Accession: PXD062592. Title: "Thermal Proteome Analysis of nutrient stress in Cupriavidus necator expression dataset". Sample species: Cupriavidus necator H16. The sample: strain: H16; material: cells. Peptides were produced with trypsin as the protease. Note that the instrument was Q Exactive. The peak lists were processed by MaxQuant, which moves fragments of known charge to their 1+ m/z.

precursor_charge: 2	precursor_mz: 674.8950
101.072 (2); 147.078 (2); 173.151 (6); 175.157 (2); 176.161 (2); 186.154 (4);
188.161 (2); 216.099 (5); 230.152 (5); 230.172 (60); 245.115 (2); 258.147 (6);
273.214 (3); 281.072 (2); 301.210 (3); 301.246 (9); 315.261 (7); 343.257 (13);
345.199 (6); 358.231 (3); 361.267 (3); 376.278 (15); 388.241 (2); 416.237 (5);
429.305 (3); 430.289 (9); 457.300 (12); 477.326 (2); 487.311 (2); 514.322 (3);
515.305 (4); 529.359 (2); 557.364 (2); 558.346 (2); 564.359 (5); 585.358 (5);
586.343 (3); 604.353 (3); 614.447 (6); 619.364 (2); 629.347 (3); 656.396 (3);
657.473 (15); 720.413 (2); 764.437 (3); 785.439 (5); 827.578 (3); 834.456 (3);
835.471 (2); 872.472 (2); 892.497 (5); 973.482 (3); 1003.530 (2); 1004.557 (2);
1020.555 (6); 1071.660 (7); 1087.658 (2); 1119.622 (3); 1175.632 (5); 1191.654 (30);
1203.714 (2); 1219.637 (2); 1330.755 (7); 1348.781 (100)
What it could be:
  [TMT6plex]-VQGAAESTK[TMT6plex] 99%
Modifications: a TMT 6/10/11-plex tag on the N-terminus and a TMT 6/10/11-plex tag on K9
Elemental formula: C52[13C]8H103N13[15N]2O19
Intensity explained: 55%
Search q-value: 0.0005
Precursor neutral mass: 1347.775 Da
Fragment matches:
101.072 (2) "immonium Q"; 147.078 (2) "unassigned"; 173.151 (6) "unassigned"; 175.157 (2) "unassigned"; 176.161 (2) "unassigned"; 186.154 (4) "unassigned";
188.161 (2) "unassigned"; 216.099 (5) "unassigned"; 230.152 (5) "unassigned"; 230.172 (60) "tag ion"; 245.115 (2) "unassigned"; 258.147 (6) "unassigned";
273.214 (3) "unassigned"; 281.072 (2) "unassigned"; 301.210 (3) "unassigned"; 301.246 (9) "a_1"; 315.261 (7) "unassigned"; 343.257 (13) "unassigned";
345.199 (6) "unassigned"; 358.231 (3) "unassigned"; 361.267 (3) "unassigned"; 376.278 (15) "y_1"; 388.241 (2) "unassigned"; 416.237 (5) "unassigned";
429.305 (3) "a_2"; 430.289 (9) "unassigned"; 457.300 (12) "b_2"; 477.326 (2) "y_2"; 487.311 (2) "unassigned"; 514.322 (3) "b_3";
515.305 (4) "unassigned"; 529.359 (2) "unassigned"; 557.364 (2) "a_4"; 558.346 (2) "unassigned"; 564.359 (5) "y_3"; 585.358 (5) "b_4";
586.343 (3) "unassigned"; 604.353 (3) "unassigned"; 614.447 (6) "unassigned"; 619.364 (2) "unassigned"; 629.347 (3) "unassigned"; 656.396 (3) "b_5";
657.473 (15) "unassigned"; 720.413 (2) "unassigned"; 764.437 (3) "y_5"; 785.439 (5) "b_6"; 827.578 (3) "unassigned"; 834.456 (3) "unassigned";
835.471 (2) "y_6"; 872.472 (2) "b_7"; 892.497 (5) "y_7"; 973.482 (3) "unassigned"; 1003.530 (2) "y_8-NH3"; 1004.557 (2) "unassigned";
1020.555 (6) "y_8"; 1071.660 (7) "unassigned"; 1087.658 (2) "unassigned"; 1119.622 (3) "unassigned"; 1175.632 (5) "unassigned"; 1191.654 (30) "unassigned";
1203.714 (2) "unassigned"; 1219.637 (2) "unassigned"; 1330.755 (7) "unassigned"; 1348.781 (100) "prec"